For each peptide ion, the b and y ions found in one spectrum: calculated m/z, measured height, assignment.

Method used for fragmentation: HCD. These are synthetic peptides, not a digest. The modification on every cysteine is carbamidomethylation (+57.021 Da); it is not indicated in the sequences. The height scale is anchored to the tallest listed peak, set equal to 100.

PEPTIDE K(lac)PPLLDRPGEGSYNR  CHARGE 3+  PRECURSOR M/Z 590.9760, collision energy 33
175.119: 8 y1,
289.162: 1 y2,
298.176: 5 b2,
395.229: 2 b3,
440.201: 1 y8++,
446.766: 1 b7++,
508.313: 1 b4,
518.252: 12 y9++,
575.765: 3 y10++,
596.279: 3 y5,
632.307: 15 y11++,
688.849: 13 y12++,
737.376: 100 y13++,
782.343: 1 y7,
785.902: 20 y14++,
879.396: 6 y8,
1035.497: 1 y9

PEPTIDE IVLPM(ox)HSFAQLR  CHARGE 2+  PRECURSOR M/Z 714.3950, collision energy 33
175.119: 69 y1,
213.160: 95 b2,
288.203: 11 y2,
326.244: 7 b3,
429.733: 34 y7++,
471.249: 15 b8++,
503.250: 86 y8++,
551.777: 100 y9++,
608.319: 22 y10++,
634.367: 13 y5,
721.399: 42 y6,
858.458: 60 y7,
941.491: 14 b8,
1005.493: 9 y8,
1102.546: 53 y9

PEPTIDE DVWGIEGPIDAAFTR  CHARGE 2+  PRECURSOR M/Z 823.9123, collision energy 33
175.119: 7 y1,
215.103: 9 b2,
276.167: 4 y2,
397.214: 1 y7++,
401.182: 9 b3,
423.235: 6 y3,
445.740: 3 y8++,
458.203: 64 b4,
474.251: 1 y9++,
494.272: 5 y4,
538.772: 1 y10++,
565.309: 45 y5,
571.287: 4 b5,
680.336: 13 y6,
700.330: 2 b6,
716.865: 1 y13++,
757.352: 1 b7,
793.420: 2 y7,
890.473: 41 y8,
947.495: 100 y9,
1076.537: 93 y10,
1189.621: 16 y11,
1246.643: 50 y12,
1432.722: 5 y13

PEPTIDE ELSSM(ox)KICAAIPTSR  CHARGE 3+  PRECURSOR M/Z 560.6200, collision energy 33
175.119: 19 y1,
243.134: 14 b2,
262.151: 5 y2,
287.171: 14 y5++,
363.199: 8 y3,
573.336: 100 y5,
644.373: 28 y6,
692.328: 9 b6